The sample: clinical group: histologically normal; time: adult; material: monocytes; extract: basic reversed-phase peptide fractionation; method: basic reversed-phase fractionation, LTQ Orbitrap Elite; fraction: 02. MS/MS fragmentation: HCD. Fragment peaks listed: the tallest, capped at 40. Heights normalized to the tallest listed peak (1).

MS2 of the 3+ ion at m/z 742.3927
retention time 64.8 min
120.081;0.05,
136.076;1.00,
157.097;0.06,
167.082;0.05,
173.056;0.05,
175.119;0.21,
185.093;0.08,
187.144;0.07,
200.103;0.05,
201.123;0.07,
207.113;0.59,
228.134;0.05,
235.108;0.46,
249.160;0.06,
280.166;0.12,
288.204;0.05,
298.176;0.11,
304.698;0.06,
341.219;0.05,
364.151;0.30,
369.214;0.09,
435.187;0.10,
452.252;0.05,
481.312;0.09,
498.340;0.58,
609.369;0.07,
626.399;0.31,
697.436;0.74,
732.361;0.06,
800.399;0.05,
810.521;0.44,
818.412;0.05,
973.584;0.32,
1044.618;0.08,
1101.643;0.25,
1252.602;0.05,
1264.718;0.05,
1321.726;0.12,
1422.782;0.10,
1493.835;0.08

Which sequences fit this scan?
AYEAPSLATGYGAYLAQPLLR - very high, 99%

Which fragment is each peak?
136.076 (immonium Y); 157.097 (internal-PS-CO); 167.082 (internal-PS-H2O); 175.119 (y1); 185.093 (internal-PS); 200.103 (internal-AQ); 201.123 (internal-SL); 207.113 (a2); 235.108 (b2); 280.166 (internal-PSL-H2O); 288.204 (y2); 298.176 (internal-PSL); 364.151 (b3); 369.214 (internal-APSL); 435.187 (b4); 481.312 (y4-NH3); 498.340 (y4); 609.369 (y5-NH3); 626.399 (y5); 697.436 (y6); 732.361 (b7); 810.521 (y7); 973.584 (y8); 1044.618 (y9); 1101.643 (y10); 1321.726 (y12); 1422.782 (y13)